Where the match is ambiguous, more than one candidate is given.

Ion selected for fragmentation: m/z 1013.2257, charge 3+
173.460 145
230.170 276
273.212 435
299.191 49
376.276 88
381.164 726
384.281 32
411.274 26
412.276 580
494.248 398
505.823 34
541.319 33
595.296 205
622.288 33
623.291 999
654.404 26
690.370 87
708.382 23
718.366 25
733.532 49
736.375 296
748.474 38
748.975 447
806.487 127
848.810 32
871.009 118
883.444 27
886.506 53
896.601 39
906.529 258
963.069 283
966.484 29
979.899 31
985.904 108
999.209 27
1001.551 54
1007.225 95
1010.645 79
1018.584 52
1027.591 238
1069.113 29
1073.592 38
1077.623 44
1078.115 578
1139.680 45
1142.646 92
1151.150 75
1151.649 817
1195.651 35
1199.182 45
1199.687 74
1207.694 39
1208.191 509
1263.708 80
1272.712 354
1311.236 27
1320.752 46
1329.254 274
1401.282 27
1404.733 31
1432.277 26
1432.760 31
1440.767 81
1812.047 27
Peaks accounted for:
376.276 → y1 +K[TMT6plex]
733.532 → y2 +K[TMT6plex]
896.601 → y3 +Y
1010.645 → y4 +N
505.823 → y4^2+
1139.680 → y5 +E
748.975 → y6^2+ +K[TMT6plex]
806.487 → y7^2+ +D
871.009 → y8^2+ +E
1812.047 → y9 +A
906.529 → y9^2+
963.069 → y10^2+ +L
1027.591 → y11^2+ +E
1078.115 → y12^2+ +T
1151.649 → y13^2+ +F
1208.191 → y14^2+ +L
1272.712 → y15^2+ +E
848.810 → y15^3+
1329.254 → y16^2+ +L
886.506 → y16^3+
381.164 → b1 +[TMT6plex]-C[Trioxidation]
494.248 → b2 +L
623.291 → b3 +E
736.375 → b4 +L
883.444 → b5 +F
1018.584 → y11-H2O^2+
1069.113 → y12-H2O^2+
1142.646 → y13-H2O^2+
1199.182 → y14-H2O^2+
1199.687 → y14-NH3^2+
1263.708 → y15-H2O^2+
1320.752 → y16-NH3^2+
718.366 → b4-H2O
966.484 → b6-H2O
595.296 → a3
708.382 → a4
1007.225 → precursor-H2O^3+
230.170 → cleaved tag
Matches:
* [TMT6plex]-C[Trioxidation]LELFTELAEDK[TMT6plex]ENYK[TMT6plex]K[TMT6plex], probability 0.90
Mods: a TMT 6/10/11-plex tag on the N-terminus, trioxidation on C1, a TMT 6/10/11-plex tag on K12, a TMT 6/10/11-plex tag on K16 and a TMT 6/10/11-plex tag on K17
Precursor error: +1.7 ppm
Explained intensity: 79%
Organism: Homo sapiens
Measured neutral mass: 3036.655 Da

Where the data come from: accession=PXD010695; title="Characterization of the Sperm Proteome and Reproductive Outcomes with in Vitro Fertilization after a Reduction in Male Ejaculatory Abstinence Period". The sample material stems from Homo sapiens. Sample details: material: sperm from semen; clinical group: normal. Digestion: trypsin. Peptides were fragmented with HCD and the spectra were recorded on Orbitrap Fusion.